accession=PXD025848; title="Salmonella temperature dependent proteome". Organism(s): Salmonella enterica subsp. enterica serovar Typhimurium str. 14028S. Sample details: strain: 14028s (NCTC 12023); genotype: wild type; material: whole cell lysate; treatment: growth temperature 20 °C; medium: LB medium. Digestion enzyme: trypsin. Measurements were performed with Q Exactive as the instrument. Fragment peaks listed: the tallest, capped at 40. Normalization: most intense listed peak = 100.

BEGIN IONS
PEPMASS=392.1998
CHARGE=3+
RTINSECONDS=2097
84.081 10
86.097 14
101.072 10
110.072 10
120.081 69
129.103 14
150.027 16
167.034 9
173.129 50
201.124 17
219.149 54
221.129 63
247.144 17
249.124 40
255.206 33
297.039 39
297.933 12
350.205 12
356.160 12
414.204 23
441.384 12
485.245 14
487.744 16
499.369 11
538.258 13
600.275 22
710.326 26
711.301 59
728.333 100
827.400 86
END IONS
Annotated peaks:
84.081: immonium K-NH3
101.072: immonium Q
110.072: immonium H
120.081: immonium F
129.103: y(1)-H2O
173.129: a(2)
201.124: b(2)
219.149: int. FV-CO
221.129: int. TF-CO
247.144: int. FV
249.124: int. TF
356.160: y(6)-NH3(2+)
414.204: y(7)(2+)
485.245: y(4)
487.744: y(8)(2+)
538.258: y(9)(2+)
600.275: y(5)
710.326: y(6)-H2O
711.301: y(6)-NH3
728.333: y(6)
827.400: y(7)
Call: VTFVQDNHSK
Reliability: very strong
Next best: none
Chemical formula: C51H79N15O17; Calculated mass: 1173.5778 Da; Precursor mass error: -0.2 ppm; Matched intensity: 82%; Order not fixed by the main ion series: N7-K10